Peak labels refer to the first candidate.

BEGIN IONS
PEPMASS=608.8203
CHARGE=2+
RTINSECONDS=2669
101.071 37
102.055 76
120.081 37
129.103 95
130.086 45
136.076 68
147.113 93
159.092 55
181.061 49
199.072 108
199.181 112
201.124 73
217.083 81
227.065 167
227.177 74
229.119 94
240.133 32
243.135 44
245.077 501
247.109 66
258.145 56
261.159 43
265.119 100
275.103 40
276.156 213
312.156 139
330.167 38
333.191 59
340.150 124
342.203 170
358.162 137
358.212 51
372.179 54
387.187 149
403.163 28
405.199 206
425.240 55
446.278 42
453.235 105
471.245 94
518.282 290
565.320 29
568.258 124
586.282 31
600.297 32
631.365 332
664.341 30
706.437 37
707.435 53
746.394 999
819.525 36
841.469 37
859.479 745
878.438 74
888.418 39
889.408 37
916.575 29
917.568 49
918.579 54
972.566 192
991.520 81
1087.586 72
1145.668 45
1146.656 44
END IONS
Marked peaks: 102.055: a1; 129.103: y1-H2O; 130.086: y1-NH3; 147.113: y1; 199.181: internal-IL-CO; 201.124: internal-DI-CO; 217.083: a2; 227.065: b2-H2O; 227.177: internal-IL; 229.119: internal-DI; 243.135: internal-LE; 245.077: b2; 258.145: y2-H2O; 276.156: y2; 330.167: a3; 340.150: b3-H2O; 342.203: internal-DIL; 358.162: b3; 372.179: internal-LEE; 387.187: y3-H2O; 405.199: y3; 453.235: b4-H2O; 471.245: b4; 518.282: y4; 568.258: b5-H2O; 631.365: y5; 746.394: y6; 841.469: y7-H2O; 859.479: y7; 972.566: y8; 1087.586: y9
Shortlist:
1. EDILDILEEK [99%]
Mods: none | Formula: C53H89N11O21 | Theoretical neutral mass: 1215.6234 Da | Precursor mass error: +2.1 ppm | Share of listed intensity explained: 77% | Backbone bonds with an ion: 9 of 9 | Protein match: Amidinotransferase (Celly_2178, F0RF24) | Organism: Cellulophaga lytica

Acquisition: The study's record names Cellulophaga lytica and Pseudosulfitobacter pseudonitzschiae. Digest: trypsin. Instrument: Orbitrap Exploris 480 (fragmentation by HCD).